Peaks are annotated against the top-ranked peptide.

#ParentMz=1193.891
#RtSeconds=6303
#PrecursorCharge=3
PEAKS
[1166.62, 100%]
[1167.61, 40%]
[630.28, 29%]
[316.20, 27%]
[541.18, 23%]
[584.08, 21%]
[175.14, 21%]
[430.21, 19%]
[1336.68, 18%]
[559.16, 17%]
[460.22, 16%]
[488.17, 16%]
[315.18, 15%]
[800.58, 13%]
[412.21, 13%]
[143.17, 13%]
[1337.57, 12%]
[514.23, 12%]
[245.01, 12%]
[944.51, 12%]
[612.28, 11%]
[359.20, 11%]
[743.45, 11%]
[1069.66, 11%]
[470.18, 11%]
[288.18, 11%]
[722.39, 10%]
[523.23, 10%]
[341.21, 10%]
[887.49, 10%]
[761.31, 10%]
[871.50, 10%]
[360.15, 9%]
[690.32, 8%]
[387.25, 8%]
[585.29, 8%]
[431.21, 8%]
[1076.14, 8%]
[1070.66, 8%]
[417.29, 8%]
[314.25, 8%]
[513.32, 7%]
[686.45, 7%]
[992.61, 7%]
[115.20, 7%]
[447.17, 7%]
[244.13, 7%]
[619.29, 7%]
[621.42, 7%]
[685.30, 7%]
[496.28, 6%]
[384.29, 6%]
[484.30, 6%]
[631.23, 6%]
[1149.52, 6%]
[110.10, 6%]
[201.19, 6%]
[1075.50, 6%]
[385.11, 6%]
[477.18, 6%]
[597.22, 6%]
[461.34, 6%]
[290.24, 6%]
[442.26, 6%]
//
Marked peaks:
- y1 +R, 175.14
- y2 +D, 290.24
- y4 +GI, 460.22
- y7 +LGI, 743.45
- y8 +G, 800.58
- y9 +A, 871.50
- y11 +PT, 1069.66
- y12 +P, 1166.62
- y12++, 584.08
- y19++, 944.51
- y21++ +YV, 1075.50
- b2 +AA, 143.17
- b4 +GD, 315.18
- b5 +D, 430.21
- b6 +E, 559.16
- b8 +AM, 761.31
- y4-H2O, 442.26
- b5-H2O, 412.21
- b6-H2O, 541.18
- a2, 115.20
- b7-H2O or y6-H2O, 612.28
- b7 or y6, 630.28
- y14 or y25++, 1336.68
- imm(H), 110.10
- y4 13C, 461.34
- y11 13C, 1070.66
- y12 13C, 1167.61
Peptide candidates: {"AAGDDEAMFYDEDYVTALEHGLPPTAGLGIGIDR": "confident, 98%"}
Molecular formula: C157H235N39O55S
Theoretical neutral mass: 3578.6511 Da
Bond coverage: 15 of 33
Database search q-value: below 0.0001
Measured neutral mass: 3578.651 Da

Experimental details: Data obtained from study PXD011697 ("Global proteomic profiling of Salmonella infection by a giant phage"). Sample: Salmonella phage SPN3US. Recorded for this sample: material: cells; medium: M9CA medium with glucose. The sample was digested using trypsin. Instrument: Orbitrap Fusion Lumos. Fragments were measured at unit resolution, so match them within 0.5 m/z.